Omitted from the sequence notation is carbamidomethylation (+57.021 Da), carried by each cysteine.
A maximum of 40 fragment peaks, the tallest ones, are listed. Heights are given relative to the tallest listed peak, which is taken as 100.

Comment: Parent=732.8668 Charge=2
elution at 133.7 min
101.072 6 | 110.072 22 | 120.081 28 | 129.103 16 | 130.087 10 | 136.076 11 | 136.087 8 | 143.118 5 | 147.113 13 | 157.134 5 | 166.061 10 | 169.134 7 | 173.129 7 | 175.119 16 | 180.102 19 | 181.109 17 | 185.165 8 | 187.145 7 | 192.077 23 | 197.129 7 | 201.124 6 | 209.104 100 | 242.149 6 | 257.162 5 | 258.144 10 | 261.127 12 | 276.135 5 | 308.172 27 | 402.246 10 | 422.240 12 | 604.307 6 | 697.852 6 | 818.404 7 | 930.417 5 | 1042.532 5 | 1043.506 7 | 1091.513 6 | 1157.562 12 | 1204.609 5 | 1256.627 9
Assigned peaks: y1 147.113 | y3 422.240 | y8 1042.532 | y9 1157.562 | y10 1256.627 | b2 209.104 | b3 308.172 | b8 930.417 | b9 1043.506 | y1-H2O 129.103 | y1-NH3 130.087 | y2-H2O 257.162 | y2-NH3 258.144 | a2 181.109 | int. FQ 276.135 | Q immonium 101.072 | H immonium 110.072 | F immonium 120.081
Best candidate: AHVN(+0.98)SSWFIFQK [0.99]
PTMs: deamidation on N4
Molecular formula: C70H97N17O18
Mass error: -0.5 ppm
Bond coverage: 6 of 11
From protein: Kynurenine 3-monooxygenase (KMO, O15229)
Location: 369-380
Species: Homo sapiens
Measured neutral mass: 1463.719 Da

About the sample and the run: Taxon: Homo sapiens. Sample details: method: Q Exactive, LC-MS/MS. The protein sample was treated with trypsin for digestion. Fragmentation was carried out by HCD.